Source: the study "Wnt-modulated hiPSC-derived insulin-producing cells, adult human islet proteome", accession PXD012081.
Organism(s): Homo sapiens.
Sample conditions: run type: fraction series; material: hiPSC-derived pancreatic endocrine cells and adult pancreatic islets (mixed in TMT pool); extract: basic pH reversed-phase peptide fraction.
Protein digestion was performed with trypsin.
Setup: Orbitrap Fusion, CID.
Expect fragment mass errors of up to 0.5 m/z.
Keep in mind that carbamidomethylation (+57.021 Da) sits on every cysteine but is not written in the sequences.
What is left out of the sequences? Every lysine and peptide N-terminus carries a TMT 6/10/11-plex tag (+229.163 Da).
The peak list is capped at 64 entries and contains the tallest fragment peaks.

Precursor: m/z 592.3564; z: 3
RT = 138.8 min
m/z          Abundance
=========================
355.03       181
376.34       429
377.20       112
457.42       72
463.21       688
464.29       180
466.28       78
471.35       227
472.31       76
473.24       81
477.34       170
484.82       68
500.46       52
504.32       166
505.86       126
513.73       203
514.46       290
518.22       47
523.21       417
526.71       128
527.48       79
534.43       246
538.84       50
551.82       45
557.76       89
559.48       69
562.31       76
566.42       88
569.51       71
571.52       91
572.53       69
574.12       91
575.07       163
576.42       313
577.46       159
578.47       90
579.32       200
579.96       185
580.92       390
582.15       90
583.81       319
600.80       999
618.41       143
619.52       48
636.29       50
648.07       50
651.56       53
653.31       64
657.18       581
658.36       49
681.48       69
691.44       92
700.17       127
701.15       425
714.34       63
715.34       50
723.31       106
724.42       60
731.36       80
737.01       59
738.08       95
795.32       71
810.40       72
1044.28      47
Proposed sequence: QIPLNEQFLSK
How sure: secure, 98%
PTMs: only the fixed ones; Chemical formula: C76[13C]8H137N17[15N]2O22; Precursor mass error: +4.4 ppm; Bonds covered: 6 of 10; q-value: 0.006; Species: Homo sapiens; Order taken from the database: Q1-I2, P3-L4, N5-Q7
Peak annotations:
376.34: y1
463.21: y2
576.42: y3
723.31: y4
471.35: b2
681.48: b4
526.71: b7²⁺
600.80: b8²⁺
657.18: b9²⁺
559.48: y3-NH3
691.44: b10-H2O²⁺
377.20: y1 isotope
464.29: y2 isotope
472.31: b2 isotope
577.46: y3 isotope
724.42: y4 isotope